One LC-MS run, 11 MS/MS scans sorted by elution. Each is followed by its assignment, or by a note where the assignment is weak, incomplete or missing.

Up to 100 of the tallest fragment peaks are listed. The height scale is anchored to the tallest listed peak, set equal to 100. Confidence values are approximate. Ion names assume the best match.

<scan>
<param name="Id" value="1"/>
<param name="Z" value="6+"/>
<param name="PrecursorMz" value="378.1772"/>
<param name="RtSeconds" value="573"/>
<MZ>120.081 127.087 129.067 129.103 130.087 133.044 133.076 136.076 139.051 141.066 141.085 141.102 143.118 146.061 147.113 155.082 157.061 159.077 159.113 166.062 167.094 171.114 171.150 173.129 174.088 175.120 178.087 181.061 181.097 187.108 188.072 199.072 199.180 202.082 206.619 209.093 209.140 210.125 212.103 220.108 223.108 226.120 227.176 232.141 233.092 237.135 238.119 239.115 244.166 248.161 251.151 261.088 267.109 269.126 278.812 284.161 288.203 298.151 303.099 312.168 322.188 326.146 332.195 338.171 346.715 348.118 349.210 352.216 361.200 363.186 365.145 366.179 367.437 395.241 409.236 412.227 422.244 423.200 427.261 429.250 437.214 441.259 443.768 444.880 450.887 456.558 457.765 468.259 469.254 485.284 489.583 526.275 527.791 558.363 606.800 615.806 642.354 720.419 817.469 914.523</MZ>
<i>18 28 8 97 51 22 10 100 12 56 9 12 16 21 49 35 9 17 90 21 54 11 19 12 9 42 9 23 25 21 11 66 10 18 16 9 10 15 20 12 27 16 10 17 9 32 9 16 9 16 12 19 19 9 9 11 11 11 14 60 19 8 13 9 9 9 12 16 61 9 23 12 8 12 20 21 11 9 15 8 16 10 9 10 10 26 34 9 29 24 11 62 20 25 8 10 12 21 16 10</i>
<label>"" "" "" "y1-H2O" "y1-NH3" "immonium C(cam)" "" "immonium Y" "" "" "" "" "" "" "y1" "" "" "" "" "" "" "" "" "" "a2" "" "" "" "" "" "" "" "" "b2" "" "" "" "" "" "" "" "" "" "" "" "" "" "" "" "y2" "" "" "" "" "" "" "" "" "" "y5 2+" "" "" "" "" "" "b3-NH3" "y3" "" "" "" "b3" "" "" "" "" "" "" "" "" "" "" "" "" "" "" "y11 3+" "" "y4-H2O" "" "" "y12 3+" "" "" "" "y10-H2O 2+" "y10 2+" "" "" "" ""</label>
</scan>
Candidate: NSYSC(cam)SVVHEGLH(cam)NHHTTK
Probability correct: 0.30
Also possible: NSYSC(cam)SVVHEGLHNH(cam)HTTK, 0.25; NSYSC(cam)SVVHE(cam)GLHNHHTTK, 0.10

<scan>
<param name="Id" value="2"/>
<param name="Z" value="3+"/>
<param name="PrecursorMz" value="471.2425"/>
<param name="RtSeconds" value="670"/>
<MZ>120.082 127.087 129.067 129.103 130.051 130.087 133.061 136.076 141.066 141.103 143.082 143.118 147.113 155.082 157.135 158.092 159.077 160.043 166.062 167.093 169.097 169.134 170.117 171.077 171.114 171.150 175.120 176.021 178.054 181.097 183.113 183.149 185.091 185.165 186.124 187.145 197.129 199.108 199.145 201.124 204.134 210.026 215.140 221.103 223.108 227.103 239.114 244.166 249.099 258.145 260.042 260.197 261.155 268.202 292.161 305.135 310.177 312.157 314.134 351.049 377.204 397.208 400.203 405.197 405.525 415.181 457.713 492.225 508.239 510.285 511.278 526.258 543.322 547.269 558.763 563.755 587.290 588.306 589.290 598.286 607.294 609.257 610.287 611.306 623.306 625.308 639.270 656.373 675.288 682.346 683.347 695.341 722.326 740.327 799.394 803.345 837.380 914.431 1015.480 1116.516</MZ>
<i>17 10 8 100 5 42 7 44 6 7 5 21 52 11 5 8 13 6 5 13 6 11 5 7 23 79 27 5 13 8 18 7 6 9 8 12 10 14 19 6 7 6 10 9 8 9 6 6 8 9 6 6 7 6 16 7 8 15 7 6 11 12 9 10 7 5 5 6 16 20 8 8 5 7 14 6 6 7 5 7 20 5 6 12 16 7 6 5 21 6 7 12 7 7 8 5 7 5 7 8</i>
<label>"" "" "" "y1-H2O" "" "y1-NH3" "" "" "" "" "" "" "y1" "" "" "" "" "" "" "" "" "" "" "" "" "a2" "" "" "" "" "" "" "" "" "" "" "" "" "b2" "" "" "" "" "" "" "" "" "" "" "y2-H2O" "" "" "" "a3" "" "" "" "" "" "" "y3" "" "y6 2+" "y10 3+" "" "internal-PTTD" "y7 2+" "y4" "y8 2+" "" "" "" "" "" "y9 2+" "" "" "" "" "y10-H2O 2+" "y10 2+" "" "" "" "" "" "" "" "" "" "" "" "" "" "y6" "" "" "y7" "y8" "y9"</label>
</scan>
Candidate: VVPTTDH(cam)IDTEK
Probability correct: 0.65
Also possible: VVPTTDHID(cam)TEK, 0.05

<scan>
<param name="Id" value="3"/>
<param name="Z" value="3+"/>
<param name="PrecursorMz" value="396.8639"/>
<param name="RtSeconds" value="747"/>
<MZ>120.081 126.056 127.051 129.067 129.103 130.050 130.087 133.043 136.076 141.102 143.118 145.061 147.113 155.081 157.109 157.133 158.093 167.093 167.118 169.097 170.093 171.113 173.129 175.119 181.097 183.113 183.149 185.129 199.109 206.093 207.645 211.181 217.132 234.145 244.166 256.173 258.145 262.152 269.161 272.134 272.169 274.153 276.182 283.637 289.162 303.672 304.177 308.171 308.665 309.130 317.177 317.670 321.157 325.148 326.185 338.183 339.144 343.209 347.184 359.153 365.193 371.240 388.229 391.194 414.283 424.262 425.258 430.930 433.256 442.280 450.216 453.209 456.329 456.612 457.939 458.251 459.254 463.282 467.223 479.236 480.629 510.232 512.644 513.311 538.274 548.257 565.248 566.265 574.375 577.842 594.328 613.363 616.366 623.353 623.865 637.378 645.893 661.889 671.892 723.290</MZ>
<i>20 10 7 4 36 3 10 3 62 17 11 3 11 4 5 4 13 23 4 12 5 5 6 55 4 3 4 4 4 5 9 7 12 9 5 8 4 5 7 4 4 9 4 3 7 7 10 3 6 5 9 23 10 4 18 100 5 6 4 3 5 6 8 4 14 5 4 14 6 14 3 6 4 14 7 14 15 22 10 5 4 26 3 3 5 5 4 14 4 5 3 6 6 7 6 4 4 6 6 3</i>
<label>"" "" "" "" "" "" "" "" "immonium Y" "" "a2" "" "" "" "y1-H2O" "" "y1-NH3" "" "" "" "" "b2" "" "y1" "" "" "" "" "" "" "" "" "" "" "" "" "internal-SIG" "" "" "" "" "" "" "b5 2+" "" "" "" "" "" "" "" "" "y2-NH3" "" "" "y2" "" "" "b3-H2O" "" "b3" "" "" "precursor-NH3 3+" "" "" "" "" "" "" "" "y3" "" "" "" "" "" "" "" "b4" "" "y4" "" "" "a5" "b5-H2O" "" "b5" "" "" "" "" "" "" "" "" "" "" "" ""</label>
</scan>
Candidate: GIH(cam)NSIGDYR
Probability correct: 0.50
Also possible: (cam)-GIHNSIGDYR, 0.25

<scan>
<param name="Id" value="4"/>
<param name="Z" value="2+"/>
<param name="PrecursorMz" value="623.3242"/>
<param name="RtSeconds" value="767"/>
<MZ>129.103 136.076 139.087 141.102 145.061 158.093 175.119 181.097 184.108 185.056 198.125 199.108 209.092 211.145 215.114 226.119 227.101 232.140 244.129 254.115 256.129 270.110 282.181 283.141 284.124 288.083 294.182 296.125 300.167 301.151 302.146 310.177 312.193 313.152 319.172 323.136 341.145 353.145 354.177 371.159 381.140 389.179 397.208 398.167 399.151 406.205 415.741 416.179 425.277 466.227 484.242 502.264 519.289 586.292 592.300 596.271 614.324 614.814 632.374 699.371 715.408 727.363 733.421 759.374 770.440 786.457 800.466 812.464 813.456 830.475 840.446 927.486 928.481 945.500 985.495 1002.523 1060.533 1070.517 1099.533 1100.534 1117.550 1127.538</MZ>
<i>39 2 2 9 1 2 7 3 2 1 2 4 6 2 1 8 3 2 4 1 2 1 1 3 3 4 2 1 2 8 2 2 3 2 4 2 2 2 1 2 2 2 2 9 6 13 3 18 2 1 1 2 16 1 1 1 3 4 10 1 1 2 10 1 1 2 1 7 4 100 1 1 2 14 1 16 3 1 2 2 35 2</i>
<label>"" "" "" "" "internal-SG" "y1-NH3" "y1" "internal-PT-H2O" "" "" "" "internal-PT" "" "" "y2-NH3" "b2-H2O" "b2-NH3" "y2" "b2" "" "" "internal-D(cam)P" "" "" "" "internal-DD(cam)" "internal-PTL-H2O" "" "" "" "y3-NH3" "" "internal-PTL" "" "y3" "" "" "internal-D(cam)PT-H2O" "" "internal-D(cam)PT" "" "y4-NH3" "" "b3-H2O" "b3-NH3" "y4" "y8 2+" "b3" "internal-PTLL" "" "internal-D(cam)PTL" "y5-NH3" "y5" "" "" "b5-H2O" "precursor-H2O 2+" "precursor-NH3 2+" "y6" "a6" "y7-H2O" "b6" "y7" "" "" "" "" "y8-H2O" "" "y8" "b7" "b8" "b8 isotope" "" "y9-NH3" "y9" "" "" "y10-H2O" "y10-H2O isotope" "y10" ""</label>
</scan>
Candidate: KDD(cam)PTLLSSGR
Probability correct: 0.45
Also possible: KD(cam)DPTLLSSGR, 0.25

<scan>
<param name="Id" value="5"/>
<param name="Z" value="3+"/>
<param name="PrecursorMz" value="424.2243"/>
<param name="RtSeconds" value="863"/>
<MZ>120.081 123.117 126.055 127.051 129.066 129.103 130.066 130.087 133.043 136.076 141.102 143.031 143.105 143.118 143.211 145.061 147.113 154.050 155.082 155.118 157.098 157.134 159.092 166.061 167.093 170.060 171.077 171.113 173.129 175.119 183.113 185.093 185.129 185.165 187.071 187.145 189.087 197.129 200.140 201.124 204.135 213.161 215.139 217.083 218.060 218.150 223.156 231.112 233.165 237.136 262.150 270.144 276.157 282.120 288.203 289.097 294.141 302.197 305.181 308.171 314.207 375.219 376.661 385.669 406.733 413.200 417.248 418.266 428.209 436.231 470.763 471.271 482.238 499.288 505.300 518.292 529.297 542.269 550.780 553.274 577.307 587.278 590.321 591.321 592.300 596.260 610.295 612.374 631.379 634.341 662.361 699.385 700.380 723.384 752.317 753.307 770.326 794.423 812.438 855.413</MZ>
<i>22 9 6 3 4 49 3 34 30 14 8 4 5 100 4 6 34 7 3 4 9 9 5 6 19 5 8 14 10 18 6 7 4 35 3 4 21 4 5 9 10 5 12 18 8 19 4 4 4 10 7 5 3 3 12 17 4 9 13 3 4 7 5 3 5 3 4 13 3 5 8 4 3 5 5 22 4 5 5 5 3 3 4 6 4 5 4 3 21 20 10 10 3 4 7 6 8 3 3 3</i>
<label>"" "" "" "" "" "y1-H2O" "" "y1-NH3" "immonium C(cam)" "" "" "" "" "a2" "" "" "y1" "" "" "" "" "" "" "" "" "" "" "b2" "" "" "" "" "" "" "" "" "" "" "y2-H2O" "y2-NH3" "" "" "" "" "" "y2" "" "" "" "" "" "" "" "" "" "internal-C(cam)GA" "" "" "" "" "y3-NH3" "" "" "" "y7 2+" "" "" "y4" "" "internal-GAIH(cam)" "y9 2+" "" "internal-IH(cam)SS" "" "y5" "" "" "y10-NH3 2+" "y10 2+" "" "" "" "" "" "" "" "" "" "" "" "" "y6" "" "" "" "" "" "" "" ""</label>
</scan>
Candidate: GLC(cam)GAIH(cam)SSIAK
Probability correct: 0.90
Mods: carbamidomethylation on C3 and carbamidomethylation on H7
Order not shown by the fragments: G1-L2, G4-A5, S9-I10

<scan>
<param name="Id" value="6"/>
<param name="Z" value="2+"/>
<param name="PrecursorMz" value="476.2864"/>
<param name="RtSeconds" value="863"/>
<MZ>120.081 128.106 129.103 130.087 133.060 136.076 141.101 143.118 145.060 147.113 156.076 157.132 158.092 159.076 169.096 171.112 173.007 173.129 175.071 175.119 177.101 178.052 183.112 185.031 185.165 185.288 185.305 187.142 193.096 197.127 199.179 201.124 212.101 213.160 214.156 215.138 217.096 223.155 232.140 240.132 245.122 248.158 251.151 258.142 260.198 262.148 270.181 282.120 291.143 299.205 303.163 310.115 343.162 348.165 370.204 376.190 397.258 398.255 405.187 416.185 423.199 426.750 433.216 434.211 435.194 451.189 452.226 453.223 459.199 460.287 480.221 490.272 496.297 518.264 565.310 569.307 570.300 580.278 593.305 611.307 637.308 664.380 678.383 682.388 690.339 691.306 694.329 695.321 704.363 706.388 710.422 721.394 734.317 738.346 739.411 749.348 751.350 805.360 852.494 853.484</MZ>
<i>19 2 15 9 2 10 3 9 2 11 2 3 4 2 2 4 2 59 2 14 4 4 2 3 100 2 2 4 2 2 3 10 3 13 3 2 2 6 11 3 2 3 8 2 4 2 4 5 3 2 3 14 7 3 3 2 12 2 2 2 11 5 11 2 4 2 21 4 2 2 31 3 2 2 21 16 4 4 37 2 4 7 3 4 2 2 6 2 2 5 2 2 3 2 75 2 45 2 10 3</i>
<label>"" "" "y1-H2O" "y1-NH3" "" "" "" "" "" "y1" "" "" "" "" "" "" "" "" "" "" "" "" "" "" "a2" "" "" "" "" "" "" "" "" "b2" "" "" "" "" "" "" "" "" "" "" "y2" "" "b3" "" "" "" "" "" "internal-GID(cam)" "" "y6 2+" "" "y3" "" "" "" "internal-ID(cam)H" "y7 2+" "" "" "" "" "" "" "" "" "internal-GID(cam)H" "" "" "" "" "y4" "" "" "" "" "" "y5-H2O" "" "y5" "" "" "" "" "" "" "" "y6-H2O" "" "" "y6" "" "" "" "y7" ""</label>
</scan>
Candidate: VIGID(cam)HIK
Probability correct: 0.75

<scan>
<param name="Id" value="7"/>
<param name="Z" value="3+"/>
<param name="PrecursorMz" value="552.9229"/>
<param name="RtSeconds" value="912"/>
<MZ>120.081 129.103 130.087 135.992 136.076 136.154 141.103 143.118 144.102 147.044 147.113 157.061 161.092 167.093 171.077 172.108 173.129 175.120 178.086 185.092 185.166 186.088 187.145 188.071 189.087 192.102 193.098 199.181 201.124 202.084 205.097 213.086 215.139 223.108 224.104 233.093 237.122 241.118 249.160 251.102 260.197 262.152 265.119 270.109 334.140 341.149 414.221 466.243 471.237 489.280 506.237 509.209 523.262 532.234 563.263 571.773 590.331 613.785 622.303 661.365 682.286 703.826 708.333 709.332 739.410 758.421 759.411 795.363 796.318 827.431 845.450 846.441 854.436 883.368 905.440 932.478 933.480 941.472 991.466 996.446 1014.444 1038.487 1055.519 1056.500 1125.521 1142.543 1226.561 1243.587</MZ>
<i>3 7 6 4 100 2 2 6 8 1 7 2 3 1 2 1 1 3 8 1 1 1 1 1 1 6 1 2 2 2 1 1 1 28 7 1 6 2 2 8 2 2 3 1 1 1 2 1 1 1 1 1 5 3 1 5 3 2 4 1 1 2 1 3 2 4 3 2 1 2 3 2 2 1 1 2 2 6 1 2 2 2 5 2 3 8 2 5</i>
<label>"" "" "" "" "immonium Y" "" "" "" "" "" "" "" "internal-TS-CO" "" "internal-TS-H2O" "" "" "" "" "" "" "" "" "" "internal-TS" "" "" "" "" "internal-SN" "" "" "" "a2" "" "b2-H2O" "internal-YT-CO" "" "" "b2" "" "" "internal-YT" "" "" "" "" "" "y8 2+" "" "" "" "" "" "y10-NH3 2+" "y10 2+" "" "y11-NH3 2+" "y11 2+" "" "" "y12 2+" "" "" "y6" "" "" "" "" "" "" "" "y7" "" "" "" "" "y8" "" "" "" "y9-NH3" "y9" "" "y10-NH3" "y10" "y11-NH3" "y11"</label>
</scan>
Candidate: YSYTSNSDDHLLKN
Probability correct: 0.99
Mods: none
Order not shown by the fragments: Y1-S2, D9-N14

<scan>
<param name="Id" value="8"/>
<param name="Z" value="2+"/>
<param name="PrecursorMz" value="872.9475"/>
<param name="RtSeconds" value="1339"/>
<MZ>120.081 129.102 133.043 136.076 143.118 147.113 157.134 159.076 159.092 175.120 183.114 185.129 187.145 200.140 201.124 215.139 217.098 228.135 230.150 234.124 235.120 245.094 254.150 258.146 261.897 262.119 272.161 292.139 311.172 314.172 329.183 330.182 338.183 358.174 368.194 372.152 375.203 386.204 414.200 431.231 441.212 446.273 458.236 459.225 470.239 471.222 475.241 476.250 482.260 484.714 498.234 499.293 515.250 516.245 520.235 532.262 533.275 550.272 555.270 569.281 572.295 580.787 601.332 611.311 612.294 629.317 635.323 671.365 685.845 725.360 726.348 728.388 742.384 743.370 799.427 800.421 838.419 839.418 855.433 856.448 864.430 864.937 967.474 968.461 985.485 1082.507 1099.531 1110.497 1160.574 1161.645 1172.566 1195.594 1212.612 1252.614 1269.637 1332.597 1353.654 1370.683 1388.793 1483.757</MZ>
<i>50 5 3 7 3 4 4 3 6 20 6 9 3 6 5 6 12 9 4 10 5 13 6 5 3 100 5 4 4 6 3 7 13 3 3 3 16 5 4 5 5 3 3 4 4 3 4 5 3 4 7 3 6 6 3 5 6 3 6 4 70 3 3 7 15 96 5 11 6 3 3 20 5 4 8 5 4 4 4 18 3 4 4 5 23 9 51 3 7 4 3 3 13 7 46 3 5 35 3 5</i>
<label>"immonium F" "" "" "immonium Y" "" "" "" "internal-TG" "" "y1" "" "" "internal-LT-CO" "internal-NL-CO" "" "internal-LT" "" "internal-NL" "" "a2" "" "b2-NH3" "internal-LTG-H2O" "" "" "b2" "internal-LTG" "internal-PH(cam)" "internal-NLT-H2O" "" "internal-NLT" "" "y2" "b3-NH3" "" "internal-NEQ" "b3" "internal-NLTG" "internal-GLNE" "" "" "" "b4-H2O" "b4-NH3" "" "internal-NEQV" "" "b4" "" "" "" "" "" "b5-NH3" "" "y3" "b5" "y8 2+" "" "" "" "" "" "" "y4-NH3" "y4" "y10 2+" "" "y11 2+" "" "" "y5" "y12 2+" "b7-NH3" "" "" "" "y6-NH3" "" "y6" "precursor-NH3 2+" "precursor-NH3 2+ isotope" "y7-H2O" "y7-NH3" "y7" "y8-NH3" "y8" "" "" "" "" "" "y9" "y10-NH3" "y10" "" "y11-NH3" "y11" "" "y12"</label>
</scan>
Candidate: FNLTGLNEQVPH(cam)YR
Probability correct: 0.75

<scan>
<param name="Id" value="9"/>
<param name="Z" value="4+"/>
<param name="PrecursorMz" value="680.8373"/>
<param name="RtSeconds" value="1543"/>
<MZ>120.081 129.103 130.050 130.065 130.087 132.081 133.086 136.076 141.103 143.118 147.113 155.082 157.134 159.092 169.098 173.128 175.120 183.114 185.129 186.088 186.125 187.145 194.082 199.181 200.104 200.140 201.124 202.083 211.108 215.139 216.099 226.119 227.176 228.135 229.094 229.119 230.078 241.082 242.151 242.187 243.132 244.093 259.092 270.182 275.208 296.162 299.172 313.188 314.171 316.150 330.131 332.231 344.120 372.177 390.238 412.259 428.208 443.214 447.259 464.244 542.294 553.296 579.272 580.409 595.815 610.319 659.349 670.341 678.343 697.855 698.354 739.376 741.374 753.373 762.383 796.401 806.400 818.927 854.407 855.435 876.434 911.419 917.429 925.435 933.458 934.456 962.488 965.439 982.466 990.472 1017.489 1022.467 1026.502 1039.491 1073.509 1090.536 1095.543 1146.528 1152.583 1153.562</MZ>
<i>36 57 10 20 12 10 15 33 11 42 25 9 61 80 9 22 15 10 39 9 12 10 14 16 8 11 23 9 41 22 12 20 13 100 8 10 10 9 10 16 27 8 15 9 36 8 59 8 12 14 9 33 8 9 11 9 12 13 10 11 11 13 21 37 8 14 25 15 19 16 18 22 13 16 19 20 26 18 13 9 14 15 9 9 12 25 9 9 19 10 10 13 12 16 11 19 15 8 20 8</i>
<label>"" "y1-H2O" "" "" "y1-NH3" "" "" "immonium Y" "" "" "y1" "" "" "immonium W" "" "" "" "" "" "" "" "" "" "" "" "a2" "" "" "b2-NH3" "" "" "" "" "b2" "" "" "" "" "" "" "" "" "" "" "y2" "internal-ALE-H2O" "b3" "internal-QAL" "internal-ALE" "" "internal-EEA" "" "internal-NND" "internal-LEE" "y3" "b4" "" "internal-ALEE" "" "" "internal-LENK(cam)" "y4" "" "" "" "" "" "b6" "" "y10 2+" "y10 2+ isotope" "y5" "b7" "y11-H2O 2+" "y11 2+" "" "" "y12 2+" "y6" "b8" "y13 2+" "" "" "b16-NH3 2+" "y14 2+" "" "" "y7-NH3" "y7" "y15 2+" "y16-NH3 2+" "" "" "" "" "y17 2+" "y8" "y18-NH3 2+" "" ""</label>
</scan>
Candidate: VQALEEANNDLENK(cam)IQDWYDKK
Probability correct: 0.40
Also possible: VQALEEANNDLENKIQDWYD(cam)KK, 0.15; VQALEEANNDLE(cam)NKIQDWYDKK, 0.05; VQALEEANNDLENKIQDWYDK(cam)K, 0.05

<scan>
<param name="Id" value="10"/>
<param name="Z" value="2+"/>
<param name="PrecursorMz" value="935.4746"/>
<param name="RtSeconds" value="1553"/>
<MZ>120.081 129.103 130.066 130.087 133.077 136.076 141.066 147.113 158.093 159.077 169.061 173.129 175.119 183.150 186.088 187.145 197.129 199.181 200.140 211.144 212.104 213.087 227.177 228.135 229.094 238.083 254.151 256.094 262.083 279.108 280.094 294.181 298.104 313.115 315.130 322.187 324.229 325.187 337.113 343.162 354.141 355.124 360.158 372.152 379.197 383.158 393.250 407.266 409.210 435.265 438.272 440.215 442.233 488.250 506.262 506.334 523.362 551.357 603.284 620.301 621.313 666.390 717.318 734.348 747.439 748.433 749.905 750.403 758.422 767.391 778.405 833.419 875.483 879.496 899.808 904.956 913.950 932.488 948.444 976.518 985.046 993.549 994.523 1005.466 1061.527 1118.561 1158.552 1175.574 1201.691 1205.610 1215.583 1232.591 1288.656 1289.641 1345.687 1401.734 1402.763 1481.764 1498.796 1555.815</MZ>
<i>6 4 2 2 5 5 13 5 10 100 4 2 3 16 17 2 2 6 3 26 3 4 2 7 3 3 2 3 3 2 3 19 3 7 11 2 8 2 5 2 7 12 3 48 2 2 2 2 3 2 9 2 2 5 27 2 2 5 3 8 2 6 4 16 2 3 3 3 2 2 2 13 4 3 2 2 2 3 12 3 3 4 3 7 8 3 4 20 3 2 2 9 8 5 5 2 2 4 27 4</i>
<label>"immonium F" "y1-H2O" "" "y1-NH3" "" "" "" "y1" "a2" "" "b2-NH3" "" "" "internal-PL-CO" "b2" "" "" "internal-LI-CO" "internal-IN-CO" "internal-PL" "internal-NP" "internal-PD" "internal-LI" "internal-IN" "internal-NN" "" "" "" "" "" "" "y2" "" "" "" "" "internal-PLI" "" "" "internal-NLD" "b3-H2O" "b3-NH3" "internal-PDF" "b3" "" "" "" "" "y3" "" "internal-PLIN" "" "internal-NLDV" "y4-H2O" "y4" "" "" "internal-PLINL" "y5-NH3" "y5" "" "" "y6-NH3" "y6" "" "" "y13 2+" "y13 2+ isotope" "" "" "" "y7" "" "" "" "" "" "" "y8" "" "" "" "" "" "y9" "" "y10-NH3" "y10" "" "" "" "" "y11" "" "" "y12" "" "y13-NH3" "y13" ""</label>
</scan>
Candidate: NAE(cam)PLINLDVNNPDFK
Probability correct: 0.75

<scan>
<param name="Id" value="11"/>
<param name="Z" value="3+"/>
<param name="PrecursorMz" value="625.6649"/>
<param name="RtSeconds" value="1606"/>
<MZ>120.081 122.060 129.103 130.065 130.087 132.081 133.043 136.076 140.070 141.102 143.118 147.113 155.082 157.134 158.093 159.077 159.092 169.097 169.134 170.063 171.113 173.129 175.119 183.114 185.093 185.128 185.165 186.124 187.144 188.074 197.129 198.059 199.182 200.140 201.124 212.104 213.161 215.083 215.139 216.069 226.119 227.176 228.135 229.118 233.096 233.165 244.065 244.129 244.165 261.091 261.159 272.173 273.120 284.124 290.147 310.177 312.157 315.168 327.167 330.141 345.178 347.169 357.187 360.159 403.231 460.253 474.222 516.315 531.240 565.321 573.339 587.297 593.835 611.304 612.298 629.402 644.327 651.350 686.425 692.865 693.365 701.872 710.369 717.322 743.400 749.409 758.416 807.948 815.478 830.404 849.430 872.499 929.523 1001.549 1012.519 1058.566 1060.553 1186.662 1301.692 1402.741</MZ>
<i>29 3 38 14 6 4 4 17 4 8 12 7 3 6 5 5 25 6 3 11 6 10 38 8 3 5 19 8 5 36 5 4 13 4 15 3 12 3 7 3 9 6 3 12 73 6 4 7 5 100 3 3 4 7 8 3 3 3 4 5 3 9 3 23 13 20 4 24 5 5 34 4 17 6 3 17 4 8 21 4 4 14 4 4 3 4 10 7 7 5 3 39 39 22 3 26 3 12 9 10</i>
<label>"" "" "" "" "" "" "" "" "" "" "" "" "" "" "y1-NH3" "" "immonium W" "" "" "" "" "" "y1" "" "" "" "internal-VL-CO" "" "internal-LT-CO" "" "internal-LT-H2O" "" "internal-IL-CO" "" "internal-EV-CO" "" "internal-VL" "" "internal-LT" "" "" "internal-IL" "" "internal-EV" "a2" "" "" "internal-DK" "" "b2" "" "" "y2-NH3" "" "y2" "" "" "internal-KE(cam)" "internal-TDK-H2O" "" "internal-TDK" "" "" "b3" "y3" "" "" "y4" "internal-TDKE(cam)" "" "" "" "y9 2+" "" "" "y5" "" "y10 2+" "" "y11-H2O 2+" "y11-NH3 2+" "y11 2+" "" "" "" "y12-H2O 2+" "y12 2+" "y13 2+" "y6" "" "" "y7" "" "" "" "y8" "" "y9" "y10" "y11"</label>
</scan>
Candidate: MEVLTDKE(cam)GWILIDR
Probability correct: 0.35
Also possible: MEVLTDKEGWILID(cam)R, 0.20; MEVLTDK(cam)EGWILIDR, 0.15

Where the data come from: Origin (species): Homo sapiens. Conditions of this sample: strain: MHCC97H; material: cells; genotype: overexpression of Myc-tagged TNFAIP1; treatment: anti-Myc co-immunoprecipitation; extract: anti-Myc pull-down, in-gel tryptic digest. Protein digestion was performed with trypsin. Precursors were fragmented using HCD; instrument: Q Exactive HF-X.